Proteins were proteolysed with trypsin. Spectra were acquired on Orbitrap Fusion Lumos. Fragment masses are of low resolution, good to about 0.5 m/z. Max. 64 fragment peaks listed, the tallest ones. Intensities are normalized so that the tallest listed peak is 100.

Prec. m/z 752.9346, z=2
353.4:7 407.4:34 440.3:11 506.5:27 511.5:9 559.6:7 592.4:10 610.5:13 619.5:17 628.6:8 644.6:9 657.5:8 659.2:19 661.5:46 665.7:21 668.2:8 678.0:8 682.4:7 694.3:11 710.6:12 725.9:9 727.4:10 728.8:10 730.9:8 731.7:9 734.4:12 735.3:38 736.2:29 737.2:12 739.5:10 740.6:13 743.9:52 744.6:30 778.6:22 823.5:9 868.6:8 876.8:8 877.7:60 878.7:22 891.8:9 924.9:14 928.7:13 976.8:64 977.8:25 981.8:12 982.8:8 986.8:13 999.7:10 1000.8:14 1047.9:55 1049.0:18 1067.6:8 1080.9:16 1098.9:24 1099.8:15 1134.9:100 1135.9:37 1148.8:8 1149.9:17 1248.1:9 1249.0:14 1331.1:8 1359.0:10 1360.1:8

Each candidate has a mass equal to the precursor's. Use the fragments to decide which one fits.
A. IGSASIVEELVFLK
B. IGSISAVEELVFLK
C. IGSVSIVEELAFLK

Answer B: IGSISAVEELVFLK. Count of matched b and y ions: 11 for A, 13 for B and 6 for C.

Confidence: very strong
Peak identities: 353.4 [b4-H2O+]; 407.4 [y3+]; 506.5 [y4+]; 511.5 [b6-H2O+]; 610.5 [b7-H2O+]; 619.5 [y5+]; 628.6 [b7+]; 668.2 [y12++]; 739.5 [b8-H2O+]; 743.9 [precursor-H2O++]; 868.6 [b9-H2O+]; 877.7 [y7+]; 878.7 [y7+ isotope]; 976.8 [y8+]; 977.8 [y8+ isotope]; 999.7 [b10+]; 1047.9 [y9+]; 1049.0 [y9+ isotope]; 1080.9 [b11-H2O+]; 1098.9 [b11+]; 1099.8 [b11+ isotope]; 1134.9 [y10+]; 1135.9 [y10+ isotope]; 1248.1 [y11+]; 1331.1 [a13+]; 1359.0 [b13+]; 1360.1 [b13+ isotope]